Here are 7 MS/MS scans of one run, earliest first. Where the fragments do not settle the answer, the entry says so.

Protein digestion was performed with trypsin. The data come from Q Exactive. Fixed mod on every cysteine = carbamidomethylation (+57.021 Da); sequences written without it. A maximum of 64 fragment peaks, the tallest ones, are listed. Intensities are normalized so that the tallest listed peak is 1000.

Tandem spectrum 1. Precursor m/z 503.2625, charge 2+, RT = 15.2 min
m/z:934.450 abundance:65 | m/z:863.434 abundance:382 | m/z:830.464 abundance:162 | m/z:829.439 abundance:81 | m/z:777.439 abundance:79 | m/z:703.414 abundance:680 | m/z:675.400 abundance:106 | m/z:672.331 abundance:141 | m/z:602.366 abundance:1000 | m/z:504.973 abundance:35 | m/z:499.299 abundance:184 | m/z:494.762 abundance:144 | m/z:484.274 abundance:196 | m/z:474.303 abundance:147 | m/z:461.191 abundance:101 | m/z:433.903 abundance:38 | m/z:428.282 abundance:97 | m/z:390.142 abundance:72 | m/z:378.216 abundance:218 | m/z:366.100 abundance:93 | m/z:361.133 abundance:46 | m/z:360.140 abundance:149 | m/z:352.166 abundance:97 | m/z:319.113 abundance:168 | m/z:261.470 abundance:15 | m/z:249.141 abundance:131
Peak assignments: {"y(4)": 474.303, "y(6) +GA": 602.366, "y(7) +T": 703.414, "y(8) +C": 863.434, "internal ACTG": 390.142}
Top hit: AACTGASVLR - 0.90
Theoretical neutral mass: 1004.5073 Da; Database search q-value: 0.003

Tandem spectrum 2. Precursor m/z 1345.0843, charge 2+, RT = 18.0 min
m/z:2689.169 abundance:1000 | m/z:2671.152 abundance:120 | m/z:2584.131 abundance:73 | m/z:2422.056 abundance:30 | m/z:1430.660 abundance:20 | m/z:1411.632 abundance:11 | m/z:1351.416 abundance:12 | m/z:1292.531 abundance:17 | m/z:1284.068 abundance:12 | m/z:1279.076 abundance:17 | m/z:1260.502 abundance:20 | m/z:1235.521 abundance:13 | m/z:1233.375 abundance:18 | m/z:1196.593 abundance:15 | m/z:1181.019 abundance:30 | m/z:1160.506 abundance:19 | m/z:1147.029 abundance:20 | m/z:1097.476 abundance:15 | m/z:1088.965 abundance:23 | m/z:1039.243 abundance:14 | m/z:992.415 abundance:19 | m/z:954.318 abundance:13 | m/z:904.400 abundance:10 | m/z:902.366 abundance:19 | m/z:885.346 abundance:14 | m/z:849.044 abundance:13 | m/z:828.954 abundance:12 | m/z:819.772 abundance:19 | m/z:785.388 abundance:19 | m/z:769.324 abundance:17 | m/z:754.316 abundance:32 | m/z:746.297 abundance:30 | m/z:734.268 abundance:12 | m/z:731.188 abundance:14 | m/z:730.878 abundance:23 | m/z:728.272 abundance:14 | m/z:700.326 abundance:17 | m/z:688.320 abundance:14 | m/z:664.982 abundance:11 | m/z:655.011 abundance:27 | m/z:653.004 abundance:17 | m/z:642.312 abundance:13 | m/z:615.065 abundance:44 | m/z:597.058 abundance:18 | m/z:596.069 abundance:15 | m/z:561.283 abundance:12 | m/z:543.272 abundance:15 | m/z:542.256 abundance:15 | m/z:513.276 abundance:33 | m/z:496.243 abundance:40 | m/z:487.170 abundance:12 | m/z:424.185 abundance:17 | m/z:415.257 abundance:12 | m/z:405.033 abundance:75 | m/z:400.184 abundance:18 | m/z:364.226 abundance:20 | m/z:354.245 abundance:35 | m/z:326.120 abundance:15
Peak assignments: {"y(6)": 700.326, "y(8) +DS": 902.366, "y(11) +TEQ": 1260.502, "y(20)^2+": 1088.965, "y(22)^2+ +AL": 1181.019, "b(4)": 400.184, "b(5) +L": 513.276, "b(8) +QSG": 785.388, "b(22)^2+": 1160.506, "b(24) +TY": 2584.131, "y(7)-H2O": 769.324, "y(8)-NH3": 885.346, "b(5)-NH3": 496.243, "b(11)-NH3": 1097.476, "b(14)-H2O": 1411.632, "b(24)-NH3^2+": 1284.068, "precursor": 2689.169}
Top hit: VDNALQSGNSQESVTEQDSKDSTYS - 0.90
Theoretical neutral mass: 2688.1635 Da; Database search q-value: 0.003

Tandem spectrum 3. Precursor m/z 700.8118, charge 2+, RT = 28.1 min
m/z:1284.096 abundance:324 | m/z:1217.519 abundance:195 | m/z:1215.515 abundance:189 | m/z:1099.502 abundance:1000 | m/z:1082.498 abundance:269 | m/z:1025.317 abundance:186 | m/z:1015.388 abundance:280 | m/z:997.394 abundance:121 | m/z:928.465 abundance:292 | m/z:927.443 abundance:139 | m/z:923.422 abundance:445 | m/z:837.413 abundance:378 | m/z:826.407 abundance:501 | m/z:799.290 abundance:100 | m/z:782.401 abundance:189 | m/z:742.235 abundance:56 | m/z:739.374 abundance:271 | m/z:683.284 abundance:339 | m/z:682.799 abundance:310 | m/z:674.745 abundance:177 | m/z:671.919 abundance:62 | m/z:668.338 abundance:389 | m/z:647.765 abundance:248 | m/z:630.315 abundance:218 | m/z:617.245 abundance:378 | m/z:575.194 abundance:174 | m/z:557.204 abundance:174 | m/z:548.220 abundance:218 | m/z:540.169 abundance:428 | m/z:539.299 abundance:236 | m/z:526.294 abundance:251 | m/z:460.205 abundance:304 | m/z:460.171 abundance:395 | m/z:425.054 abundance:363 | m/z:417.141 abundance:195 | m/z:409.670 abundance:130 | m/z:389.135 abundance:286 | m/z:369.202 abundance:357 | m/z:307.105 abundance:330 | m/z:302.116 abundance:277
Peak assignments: {"y(6)": 539.299, "y(7) +E": 668.338, "y(8) +A": 739.374, "y(9) +S": 826.407, "y(12) +N[+0.9840]GT": 1099.502, "b(2) +WD": 302.116, "b(3) +N[+0.9840]": 417.141, "b(5)-H2O": 557.204, "b(13)-NH3^2+": 647.765}
Top hit: WDN[+0.9840]GTSAEAVAAHA - 0.90
Theoretical neutral mass: 1399.6004 Da; Protein: Glycine cleavage system P protein (CHLRE_12g534800v5, A8IVM9)

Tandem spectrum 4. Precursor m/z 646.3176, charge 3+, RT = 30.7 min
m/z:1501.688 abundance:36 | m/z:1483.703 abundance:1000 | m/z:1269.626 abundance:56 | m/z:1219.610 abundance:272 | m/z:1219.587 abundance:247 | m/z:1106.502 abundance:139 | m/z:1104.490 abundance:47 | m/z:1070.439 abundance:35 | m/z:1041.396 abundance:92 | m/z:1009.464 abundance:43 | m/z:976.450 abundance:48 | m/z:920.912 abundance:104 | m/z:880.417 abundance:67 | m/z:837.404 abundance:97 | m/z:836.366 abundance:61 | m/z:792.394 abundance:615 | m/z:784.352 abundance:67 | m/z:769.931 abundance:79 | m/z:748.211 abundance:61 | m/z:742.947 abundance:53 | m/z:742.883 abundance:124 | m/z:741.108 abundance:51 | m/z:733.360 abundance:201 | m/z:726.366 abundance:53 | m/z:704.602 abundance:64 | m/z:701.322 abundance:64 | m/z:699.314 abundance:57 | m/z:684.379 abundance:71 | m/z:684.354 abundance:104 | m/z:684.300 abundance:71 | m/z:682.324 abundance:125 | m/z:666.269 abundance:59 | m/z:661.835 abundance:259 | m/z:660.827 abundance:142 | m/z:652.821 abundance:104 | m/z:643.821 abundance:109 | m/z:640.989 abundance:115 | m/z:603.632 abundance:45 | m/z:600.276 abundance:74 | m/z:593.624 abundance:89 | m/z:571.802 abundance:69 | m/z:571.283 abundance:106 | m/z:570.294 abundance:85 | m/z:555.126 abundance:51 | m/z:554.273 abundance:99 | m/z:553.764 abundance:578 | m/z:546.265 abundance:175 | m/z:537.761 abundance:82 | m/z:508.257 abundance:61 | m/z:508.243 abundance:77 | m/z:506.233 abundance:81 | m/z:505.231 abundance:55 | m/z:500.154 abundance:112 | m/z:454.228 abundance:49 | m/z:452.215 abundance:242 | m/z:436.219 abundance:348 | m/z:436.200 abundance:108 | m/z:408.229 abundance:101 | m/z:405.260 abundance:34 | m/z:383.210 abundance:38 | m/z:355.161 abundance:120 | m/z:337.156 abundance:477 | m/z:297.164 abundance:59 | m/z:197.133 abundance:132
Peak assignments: {"y(8)": 1009.464, "y(8)^2+": 505.231, "y(9) +P": 1106.502, "y(9)^2+": 553.764, "y(10) +L": 1219.610, "y(11)^2+ +T": 660.827, "y(12) +Y": 1483.703, "b(3) +EPQ": 355.161, "b(4) +V": 454.228, "y(4)-H2O": 506.233, "y(12)-H2O^2+": 733.360, "b(3)-H2O": 337.156, "b(4)-H2O": 436.219, "b(5)-NH3": 600.276, "b(6)-NH3": 701.322}
Top hit: EPQVYTLPP[+15.9949]SREEM[+15.9949]TK - 0.35

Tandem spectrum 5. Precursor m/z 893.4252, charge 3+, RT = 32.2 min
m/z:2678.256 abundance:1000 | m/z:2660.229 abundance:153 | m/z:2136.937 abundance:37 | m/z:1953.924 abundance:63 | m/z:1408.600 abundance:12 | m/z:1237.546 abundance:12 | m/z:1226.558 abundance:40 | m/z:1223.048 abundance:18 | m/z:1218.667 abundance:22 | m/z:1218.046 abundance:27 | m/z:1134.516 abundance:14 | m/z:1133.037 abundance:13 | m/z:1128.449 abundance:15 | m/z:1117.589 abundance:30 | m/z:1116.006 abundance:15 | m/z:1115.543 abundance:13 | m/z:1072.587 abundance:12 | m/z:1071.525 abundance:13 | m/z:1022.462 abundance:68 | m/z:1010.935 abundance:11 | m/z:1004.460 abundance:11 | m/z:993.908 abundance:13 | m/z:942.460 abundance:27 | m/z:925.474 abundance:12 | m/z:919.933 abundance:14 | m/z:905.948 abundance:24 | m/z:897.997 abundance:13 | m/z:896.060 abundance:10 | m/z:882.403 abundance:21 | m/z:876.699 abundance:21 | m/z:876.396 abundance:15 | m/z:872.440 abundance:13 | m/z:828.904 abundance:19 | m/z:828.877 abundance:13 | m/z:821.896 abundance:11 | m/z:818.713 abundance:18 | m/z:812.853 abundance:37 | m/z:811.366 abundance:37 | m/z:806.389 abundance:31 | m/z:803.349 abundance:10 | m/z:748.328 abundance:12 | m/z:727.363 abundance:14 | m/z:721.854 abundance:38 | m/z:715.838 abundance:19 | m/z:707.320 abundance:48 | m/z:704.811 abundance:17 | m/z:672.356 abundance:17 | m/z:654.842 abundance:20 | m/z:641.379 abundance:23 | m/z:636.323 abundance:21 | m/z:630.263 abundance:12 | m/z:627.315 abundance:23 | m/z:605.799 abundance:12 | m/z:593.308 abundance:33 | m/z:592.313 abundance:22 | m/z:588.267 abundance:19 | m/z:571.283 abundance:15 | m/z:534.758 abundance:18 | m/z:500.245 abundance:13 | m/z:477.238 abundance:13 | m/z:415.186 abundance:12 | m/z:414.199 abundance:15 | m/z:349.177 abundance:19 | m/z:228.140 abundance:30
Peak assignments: {"y(3) +DSK": 349.177, "y(4) +Q": 477.238, "y(6) +TE": 707.320, "y(7) +V": 806.389, "y(9) +ES": 1022.462, "y(11) +SQ": 1237.546, "y(13) +GN": 1408.600, "y(13)^2+": 704.811, "y(14)^2+ +S": 748.328, "y(20)": 2136.937, "y(21)^2+ +K": 1133.037, "b(5)": 641.379, "b(8) +DN[+0.9840]A": 942.460, "b(10)^2+ +LQ": 592.313, "b(15)^2+": 828.904, "b(22)^2+": 1223.048, "y(5)-H2O": 588.267, "y(8)-NH3": 876.396, "y(9)-H2O": 1004.460, "y(15)-H2O^2+": 803.349, "y(19)-NH3^2+": 1010.935, "b(11)-NH3^2+": 627.315, "b(18)-H2O": 1953.924, "precursor": 2678.256}
Top hit: VQWKVDN[+0.9840]ALQSGNSQESVTEQDSK - 0.90; alternatively VQWKVDNALQ[+0.9840]SGNSQESVTEQDSK - 0.10
The doubt is over which residue is modified.
Theoretical neutral mass: 2677.2467 Da

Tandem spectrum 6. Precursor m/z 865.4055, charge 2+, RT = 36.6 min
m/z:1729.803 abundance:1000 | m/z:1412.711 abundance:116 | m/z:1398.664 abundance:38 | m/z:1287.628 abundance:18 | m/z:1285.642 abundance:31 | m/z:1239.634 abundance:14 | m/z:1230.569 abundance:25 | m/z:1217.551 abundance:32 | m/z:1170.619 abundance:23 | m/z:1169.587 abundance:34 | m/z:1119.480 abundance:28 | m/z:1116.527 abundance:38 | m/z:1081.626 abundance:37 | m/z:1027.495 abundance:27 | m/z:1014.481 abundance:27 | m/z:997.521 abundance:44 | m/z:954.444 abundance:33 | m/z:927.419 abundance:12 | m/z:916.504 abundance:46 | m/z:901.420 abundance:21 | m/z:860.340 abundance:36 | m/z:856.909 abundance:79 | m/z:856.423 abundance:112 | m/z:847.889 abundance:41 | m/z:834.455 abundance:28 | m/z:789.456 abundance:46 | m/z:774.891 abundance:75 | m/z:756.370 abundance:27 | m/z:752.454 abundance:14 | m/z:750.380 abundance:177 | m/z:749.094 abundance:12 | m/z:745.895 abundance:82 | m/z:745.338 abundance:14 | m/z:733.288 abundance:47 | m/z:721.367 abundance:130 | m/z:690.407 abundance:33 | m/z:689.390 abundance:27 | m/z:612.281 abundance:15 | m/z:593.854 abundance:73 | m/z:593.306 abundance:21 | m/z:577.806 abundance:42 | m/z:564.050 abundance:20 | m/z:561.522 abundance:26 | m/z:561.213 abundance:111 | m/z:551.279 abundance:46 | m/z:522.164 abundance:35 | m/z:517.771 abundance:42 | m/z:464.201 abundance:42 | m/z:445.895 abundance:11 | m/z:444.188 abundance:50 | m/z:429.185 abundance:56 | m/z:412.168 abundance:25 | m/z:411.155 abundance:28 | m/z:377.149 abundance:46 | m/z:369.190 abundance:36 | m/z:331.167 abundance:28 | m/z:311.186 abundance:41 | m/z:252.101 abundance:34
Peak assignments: {"y(5)": 593.306, "y(6) +Q": 721.367, "y(7) +L": 834.455, "y(8) +Y": 997.521, "y(10) +TA": 1169.587, "y(12) +KN[+0.9840]": 1412.711, "y(13)^2+ +S": 750.380, "b(5)": 561.213, "b(7) +TA": 733.288, "b(10)-H2O": 1119.480, "precursor-NH3^2+": 856.909, "precursor": 1729.803}
Top hit: DDSKN[+0.9840]TAYLQMN[+0.9840]SLK - 0.85; alternatively DDSKN[+0.9840]TAYLQ[+0.9840]MNSLK - 0.10
The doubt is over which residue is modified.
Theoretical neutral mass: 1728.7876 Da; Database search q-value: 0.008

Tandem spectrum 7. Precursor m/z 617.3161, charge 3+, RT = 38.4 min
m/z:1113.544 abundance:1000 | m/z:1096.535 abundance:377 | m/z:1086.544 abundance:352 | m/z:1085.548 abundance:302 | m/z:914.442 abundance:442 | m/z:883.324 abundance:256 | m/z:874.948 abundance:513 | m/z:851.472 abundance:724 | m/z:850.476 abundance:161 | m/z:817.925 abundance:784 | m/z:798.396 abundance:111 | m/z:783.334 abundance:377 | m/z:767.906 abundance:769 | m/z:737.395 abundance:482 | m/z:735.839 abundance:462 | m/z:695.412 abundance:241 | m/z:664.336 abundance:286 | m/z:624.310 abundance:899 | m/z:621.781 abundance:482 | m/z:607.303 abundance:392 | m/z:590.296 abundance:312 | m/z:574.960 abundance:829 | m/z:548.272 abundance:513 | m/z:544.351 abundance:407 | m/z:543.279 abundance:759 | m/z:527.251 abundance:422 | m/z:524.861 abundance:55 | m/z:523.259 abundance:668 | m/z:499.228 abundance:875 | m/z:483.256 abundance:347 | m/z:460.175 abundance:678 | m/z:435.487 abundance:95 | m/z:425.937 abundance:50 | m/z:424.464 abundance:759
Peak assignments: {"y(4)": 523.259, "y(5) +T": 624.310, "y(6) +I": 737.395, "y(7) +I": 850.476, "y(14)^2+": 767.906, "y(16)^2+ +DV": 874.948, "b(8)": 798.396, "b(11) +N[+0.9840]SI": 1113.544, "b(13)^2+ +IT": 664.336, "b(11)-NH3": 1096.535, "b(11)-H2O^2+": 548.272, "a(11)": 1085.548, "internal PKGEA": 483.256, "a(11) isotope": 1086.544}
Top hit: TDVPKGEAN[+0.9840]SIITSFNR - 0.80